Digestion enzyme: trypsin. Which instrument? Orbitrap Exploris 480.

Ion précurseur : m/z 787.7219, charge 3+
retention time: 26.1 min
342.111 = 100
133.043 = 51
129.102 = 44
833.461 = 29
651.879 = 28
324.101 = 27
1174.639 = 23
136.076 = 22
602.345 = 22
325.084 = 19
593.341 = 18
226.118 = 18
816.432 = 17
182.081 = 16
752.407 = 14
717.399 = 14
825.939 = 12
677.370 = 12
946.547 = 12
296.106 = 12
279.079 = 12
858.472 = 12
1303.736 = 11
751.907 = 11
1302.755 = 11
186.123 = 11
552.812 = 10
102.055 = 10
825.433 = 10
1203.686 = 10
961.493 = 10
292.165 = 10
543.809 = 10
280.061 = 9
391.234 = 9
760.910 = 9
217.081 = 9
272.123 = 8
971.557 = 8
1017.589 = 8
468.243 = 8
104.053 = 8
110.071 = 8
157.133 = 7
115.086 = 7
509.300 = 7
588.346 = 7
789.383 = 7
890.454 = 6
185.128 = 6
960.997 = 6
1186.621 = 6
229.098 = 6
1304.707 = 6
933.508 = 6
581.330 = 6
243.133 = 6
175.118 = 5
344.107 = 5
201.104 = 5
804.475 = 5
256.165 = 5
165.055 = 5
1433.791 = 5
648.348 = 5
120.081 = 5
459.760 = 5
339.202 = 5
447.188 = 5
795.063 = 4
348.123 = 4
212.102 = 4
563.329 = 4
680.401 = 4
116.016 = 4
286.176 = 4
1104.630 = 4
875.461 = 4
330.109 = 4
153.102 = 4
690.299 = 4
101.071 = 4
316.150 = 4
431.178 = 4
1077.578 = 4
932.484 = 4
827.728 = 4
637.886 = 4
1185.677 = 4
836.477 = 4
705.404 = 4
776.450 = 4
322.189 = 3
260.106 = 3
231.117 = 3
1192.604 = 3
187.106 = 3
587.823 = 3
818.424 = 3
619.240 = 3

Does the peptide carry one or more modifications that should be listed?
Yes. Present: carbamidomethylation on C21.

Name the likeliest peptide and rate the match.
LAGKPTHVNVSVVMSEVDGVC[+57.0215]Y, very strong, 99%

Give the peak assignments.
y(1) = 182.081, y(2) = 342.111, b(2) = 185.128, b(7) = 705.404, b(8) = 804.475, b(9)^2 = 459.760, b(10) = 1017.589, b(10)^2 = 509.300, b(11)^2 = 552.812, b(12) = 1203.686, b(12)^2 = 602.345, b(13) = 1302.755, b(13)^2 = 651.879, b(14) = 1433.791, b(14)^2 = 717.399, b(15)^2 = 760.910, b(16)^2 = 825.433, b(18)^2 = 932.484, b(19)^2 = 960.997, y(2)-H2O = 324.101, b(11)-H2O^2 = 543.809, b(12)-H2O = 1185.677, b(12)-H2O^2 = 593.341, b(15)-H2O^2 = 751.907, b(15)-NH3^2 = 752.407, b(16)-H2O^2 = 816.432, a(2) = 157.133, internal GK = 186.123, internal VS = 187.106, internal SE = 217.081, internal VM = 231.117, internal VC[+57.0215] = 260.106, internal VDG = 272.123, internal VSV = 286.176, internal SEV = 316.150, internal MSE-H2O = 330.109, internal MSE = 348.123, internal SEVD = 431.178, internal VMSE = 447.188, internal PTHVNV = 648.348, imm(E) = 102.055, imm(M) = 104.053, imm(H) = 110.071, imm(C(cam)) = 133.043, imm(Y) = 136.076, b(16)^2 iso1 = 825.939, b(19)^2 iso1 = 961.493